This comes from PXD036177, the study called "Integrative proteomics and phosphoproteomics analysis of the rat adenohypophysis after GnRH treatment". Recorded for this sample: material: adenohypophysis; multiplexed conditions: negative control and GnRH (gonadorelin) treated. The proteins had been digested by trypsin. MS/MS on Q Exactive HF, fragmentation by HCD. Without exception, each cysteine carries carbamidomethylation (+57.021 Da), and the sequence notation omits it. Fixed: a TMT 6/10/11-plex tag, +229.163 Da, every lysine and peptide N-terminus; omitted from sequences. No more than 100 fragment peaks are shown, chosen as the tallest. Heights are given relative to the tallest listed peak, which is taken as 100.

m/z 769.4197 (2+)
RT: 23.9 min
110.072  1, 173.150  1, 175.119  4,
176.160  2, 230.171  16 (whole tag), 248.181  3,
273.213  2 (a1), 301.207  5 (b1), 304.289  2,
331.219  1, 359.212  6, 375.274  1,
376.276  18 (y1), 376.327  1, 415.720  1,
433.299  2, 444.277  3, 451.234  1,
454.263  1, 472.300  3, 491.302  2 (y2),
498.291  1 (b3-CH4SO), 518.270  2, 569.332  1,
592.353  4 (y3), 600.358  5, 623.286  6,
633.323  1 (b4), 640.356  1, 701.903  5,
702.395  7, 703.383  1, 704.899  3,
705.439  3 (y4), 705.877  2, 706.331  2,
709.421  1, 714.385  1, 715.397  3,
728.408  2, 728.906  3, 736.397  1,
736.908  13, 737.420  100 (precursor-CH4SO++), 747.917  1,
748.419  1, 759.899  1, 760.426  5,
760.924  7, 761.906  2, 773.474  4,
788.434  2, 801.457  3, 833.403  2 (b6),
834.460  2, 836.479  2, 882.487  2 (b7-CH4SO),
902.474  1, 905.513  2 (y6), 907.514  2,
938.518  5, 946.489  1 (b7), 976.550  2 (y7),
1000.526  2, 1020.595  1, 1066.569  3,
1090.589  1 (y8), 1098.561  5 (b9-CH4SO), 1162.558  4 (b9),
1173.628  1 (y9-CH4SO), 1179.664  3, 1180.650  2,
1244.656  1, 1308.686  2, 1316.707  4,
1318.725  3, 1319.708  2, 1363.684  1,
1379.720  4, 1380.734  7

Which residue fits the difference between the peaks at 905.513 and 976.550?
A residue mass of 71.037, that of alanine (A), matches the observed gap of 71.037.

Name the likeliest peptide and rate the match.
AM[Oxidation]NAAEITDK
Probability: 99%

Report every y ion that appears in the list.
y1, y2, y3, y4, y6, y7 and y8.

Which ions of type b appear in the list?
b1, b4, b6, b7 and b9.

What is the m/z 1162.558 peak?
It is b9 at m/z 1162.558: the first 9 residues (AMNAAEITD), charge 1+.